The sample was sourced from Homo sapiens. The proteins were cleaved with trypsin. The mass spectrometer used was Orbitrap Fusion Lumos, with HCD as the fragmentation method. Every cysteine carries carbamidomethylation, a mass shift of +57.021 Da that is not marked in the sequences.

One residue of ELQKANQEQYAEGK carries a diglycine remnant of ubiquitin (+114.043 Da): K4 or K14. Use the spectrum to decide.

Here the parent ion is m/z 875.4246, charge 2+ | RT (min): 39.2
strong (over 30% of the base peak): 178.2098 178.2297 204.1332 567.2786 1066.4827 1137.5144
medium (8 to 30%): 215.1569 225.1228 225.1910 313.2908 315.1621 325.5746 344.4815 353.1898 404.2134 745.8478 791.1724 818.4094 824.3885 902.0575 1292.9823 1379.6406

It is K4, and not K14, that fits y2 at 204.1332, y5 at 567.2786 and y10 at 1137.5144. site: K4 | peptide: ELQK[+114.0429]ANQEQYAEGK.

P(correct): 99%
Ions assigned: 204.1332 y2, 225.1228 b2-H2O, 315.1621 y3-H2O, 404.2134 y4, 567.2786 y5, 745.8478 y12-NH3++, 824.3885 y7, 1066.4827 y9, 1137.5144 y10, 1379.6406 y11